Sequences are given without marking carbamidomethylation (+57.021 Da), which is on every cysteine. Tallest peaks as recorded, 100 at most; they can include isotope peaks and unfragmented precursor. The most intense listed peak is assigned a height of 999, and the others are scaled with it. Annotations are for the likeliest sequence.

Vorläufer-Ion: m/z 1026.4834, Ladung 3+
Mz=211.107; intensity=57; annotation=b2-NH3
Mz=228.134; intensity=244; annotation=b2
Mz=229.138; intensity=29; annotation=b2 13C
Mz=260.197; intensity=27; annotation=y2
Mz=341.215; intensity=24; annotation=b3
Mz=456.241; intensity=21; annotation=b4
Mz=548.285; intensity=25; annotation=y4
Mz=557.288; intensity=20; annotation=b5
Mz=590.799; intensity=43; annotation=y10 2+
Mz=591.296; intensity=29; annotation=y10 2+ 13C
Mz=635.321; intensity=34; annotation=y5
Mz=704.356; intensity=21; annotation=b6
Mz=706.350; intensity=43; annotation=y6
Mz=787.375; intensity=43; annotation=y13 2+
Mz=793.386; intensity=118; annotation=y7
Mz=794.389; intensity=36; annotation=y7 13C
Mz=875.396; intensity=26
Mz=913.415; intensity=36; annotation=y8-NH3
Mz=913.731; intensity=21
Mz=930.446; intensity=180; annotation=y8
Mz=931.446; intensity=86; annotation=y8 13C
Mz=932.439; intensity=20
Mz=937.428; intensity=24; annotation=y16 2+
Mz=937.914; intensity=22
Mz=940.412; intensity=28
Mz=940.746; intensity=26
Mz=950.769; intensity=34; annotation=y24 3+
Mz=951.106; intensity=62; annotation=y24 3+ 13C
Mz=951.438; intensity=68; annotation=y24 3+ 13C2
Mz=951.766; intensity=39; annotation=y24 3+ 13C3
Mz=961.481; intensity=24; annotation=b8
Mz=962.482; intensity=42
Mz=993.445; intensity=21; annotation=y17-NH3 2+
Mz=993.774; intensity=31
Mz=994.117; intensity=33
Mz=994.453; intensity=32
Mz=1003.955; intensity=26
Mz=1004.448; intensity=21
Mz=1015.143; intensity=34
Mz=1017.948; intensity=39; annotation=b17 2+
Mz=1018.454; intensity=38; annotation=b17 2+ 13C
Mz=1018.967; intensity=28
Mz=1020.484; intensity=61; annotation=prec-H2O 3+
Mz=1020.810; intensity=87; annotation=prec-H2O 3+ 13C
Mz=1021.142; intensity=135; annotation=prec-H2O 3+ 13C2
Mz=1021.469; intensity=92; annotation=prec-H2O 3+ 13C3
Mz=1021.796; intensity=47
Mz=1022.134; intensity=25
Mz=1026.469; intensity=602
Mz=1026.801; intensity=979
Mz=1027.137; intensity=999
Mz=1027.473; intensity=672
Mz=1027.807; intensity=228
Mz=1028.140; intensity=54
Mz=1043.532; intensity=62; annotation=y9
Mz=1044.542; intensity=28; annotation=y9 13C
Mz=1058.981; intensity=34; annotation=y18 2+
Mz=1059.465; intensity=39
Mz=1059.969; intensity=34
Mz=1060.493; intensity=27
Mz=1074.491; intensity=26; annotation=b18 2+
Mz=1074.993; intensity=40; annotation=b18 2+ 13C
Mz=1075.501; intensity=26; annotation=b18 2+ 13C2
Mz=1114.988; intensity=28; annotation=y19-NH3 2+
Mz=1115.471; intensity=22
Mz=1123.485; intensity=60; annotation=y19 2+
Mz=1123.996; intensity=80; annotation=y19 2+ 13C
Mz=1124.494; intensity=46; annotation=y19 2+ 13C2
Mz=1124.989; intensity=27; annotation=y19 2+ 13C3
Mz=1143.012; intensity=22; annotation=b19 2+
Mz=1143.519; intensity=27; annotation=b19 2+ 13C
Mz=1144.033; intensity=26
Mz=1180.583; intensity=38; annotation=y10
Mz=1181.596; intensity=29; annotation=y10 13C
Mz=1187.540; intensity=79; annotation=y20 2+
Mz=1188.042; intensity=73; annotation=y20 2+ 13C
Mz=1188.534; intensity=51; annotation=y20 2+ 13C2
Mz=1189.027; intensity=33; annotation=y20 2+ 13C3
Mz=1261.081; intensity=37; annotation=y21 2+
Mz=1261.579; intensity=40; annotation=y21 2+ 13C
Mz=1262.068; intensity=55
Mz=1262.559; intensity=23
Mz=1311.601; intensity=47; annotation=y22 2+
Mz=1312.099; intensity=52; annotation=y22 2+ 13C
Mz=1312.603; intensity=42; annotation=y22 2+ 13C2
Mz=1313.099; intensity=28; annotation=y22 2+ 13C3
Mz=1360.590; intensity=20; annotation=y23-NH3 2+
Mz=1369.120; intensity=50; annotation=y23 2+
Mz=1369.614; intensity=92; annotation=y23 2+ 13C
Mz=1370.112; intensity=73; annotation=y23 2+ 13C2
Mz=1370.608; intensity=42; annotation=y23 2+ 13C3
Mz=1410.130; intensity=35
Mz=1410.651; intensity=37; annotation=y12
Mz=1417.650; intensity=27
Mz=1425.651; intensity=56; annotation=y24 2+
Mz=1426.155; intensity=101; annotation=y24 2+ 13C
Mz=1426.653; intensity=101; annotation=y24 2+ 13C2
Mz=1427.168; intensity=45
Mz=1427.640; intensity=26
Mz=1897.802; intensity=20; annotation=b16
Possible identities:
  VQIDTFKENENGEYTEHLHSASCQIK (confidence 0.40)
  VQIDTFKQNEN(deam)GEYTEHLHSASCQIK (confidence 0.35)
  VQIDTFKQ(deam)NENGEYTEHLHSASCQIK (confidence 0.05)

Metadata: The biological source of the sample is Homo sapiens. Experimental condition: strain: LoVo. Digestion of the proteins employed trypsin. Fragmentation was done with HCD.